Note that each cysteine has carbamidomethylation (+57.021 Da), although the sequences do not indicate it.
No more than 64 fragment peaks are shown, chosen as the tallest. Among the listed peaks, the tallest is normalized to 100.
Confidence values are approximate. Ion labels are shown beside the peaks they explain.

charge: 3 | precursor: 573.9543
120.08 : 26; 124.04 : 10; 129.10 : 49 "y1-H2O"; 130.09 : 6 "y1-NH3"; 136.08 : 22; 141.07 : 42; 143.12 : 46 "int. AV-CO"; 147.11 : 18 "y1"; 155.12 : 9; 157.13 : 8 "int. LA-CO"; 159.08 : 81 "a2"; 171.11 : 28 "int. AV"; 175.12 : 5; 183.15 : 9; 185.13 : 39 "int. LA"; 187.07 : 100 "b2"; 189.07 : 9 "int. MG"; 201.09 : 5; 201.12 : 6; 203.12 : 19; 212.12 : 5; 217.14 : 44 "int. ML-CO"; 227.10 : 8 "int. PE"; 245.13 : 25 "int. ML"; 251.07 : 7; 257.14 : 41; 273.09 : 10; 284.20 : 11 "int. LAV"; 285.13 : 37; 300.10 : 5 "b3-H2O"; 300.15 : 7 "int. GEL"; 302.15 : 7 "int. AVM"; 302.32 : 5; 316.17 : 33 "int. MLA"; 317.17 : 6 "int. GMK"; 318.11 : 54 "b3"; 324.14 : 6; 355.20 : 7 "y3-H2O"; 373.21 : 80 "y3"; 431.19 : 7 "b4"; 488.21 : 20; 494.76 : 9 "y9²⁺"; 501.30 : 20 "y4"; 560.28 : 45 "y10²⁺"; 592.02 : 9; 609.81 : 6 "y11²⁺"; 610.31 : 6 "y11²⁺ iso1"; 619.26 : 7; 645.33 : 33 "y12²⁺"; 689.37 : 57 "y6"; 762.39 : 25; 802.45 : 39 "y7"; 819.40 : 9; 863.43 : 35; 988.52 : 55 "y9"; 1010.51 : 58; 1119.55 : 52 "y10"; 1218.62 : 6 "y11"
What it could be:
#1 GEMLAVMGELGMKPEK 99%
PTMs: none
Elemental formula: C73H126N18O23S3
Monoisotopic mass: 1718.8405 Da
Precursor mass error: +0.3 ppm
Explained intensity: 70%
Cleavages seen: 11 of 15
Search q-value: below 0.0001
Protein: Glutamine synthetase (glnA, A0A0H3C9D7)
Residues: 195-210
Taxon: Caulobacter vibrioides
Measured neutral mass: 1718.841 Da
Residues whose order the peaks leave open: G1-E2, G8-E9, G11-M12, P14-E15

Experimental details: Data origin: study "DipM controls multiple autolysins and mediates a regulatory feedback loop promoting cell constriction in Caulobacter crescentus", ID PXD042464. The sample is from Caulobacter vibrioides. Experimental condition: strain: NA1000 derivative; material: cells; extract: anti-FLAG co-immunoprecipitation after formaldehyde crosslinking. Proteins were cut into peptides with trypsin. Fragmentation by HCD; spectra measured on Q Exactive Plus.